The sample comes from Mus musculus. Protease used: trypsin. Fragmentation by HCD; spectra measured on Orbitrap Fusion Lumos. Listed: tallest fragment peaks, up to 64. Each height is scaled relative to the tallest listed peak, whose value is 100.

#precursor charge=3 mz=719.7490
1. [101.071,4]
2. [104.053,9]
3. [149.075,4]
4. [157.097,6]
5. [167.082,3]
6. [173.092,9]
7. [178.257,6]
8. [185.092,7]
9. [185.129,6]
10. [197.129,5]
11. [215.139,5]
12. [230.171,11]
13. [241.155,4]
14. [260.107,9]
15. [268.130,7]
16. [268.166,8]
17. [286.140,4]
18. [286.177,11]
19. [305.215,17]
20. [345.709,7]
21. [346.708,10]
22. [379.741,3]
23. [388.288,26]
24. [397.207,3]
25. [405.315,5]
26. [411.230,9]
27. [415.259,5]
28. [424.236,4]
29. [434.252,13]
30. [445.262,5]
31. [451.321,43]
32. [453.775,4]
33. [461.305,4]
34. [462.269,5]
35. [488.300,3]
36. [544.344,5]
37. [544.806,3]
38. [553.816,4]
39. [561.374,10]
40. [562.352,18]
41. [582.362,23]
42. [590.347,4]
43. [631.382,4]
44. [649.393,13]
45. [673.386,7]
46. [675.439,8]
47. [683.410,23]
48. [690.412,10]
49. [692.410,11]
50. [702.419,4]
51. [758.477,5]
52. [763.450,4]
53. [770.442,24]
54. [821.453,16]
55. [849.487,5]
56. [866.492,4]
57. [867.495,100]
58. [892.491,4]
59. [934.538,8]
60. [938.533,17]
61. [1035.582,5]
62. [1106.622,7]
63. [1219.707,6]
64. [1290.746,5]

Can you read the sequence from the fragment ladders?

The 3+ precursor ion, m/z 719.7490, has neutral mass 2156.225 Da.

The y-ion series, read from the C-terminus, with a start of 19.018 (water plus a proton):
y1 451.321: +432.303 = K(+304.21)
y2 582.362: +131.041 = M
y3 683.410: +101.048 = T
y4 770.442: +87.032 = S
y5 867.495: +97.053 = P
y6 938.533: +71.038 = A
Interval from the last y ion to the full peptide (MH+): 1218.70 = an unread stretch

The b series goes from the N-terminus, and its starting value is a proton (1.007):
b2 260.107: +259.100 = possibly C(+57.02) + V, or M + Q
b3 692.410: +432.303 = K(+304.21)
b4 821.453: +129.043 = E
b5 934.538: +113.085 = L/I
b6 1035.582: +101.044 = T
b7 1106.622: +71.040 = A
b8 1219.707: +113.085 = L/I
b9 1290.746: +71.039 = A

Reading, N- to C-terminus: <259.100>K(+304.21)ELTALAPSTMK(+304.21) (unresolved stretches are given as masses). Read L as L or I.

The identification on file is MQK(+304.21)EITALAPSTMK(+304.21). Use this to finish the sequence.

Gap 259.100 -> MQ (259.099)
Whole peptide: calculated 2156.219 Da, measured 2156.225.

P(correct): 0.99
Ion assignments:
101.07 → imm Q
104.05 → imm M
157.10 → int(PS-28)
167.08 → int(PS-18)
173.09 → int(TA)
185.09 → int(PS)
185.13 → int(AL)
197.13 → int(IT-18)
215.14 → int(IT)
260.11 → b2
268.13 → int(PST-18)
268.17 → int(ITA-18)
286.14 → int(PST)
286.18 → int(ITA)
305.22 → tag ion
346.71 → b3^2
411.23 → b4^2
434.25 → y5^2
451.32 → y1
544.34 → int(K(+304.21)E-18)
544.81 → b7-18^2
553.82 → b7^2
562.35 → int(K(+304.21)E)
582.36 → y2
675.44 → int(K(+304.21)EI)
683.41 → y3
690.41 → int(QK(+304.21)E)
692.41 → b3
770.44 → y4
821.45 → b4
849.49 → y5-18
867.50 → y5
934.54 → b5
938.53 → y6
1035.58 → b6
1106.62 → b7
1219.71 → b8
1290.75 → b9